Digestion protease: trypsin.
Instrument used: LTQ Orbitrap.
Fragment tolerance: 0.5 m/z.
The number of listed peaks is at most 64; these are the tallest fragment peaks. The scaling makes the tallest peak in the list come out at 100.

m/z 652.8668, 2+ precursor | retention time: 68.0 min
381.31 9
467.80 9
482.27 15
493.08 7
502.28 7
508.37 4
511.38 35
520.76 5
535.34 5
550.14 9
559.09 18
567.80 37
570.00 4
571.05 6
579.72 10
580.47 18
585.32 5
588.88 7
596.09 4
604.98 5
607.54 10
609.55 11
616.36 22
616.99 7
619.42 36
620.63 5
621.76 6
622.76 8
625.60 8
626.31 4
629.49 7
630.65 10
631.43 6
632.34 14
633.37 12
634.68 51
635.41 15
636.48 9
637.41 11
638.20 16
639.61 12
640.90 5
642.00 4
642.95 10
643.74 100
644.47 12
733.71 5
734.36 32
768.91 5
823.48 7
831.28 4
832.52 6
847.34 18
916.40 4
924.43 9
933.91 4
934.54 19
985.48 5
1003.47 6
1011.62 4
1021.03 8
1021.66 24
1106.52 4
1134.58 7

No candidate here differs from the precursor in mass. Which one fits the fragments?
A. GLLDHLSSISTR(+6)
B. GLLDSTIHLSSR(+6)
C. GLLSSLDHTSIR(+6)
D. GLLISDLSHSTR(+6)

C: GLLSSLDHTSIR(+6). Matches among the b and y ions: 6 for A, 6 for B, 15 for C and 4 for D.

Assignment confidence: very high
Interpreted peaks: 381.31 (y3), 467.80 (y8++), 482.27 (y4), 511.38 (y9++), 567.80 (y10++), 619.42 (y5), 643.74 (prec-H2O++), 734.36 (y6), 823.48 (b8), 847.34 (y7), 916.40 (y8-H2O), 924.43 (b9), 934.54 (y8), 1003.47 (y9-H2O), 1011.62 (b10), 1021.66 (y9), 1106.52 (b11-H2O), 1134.58 (y10)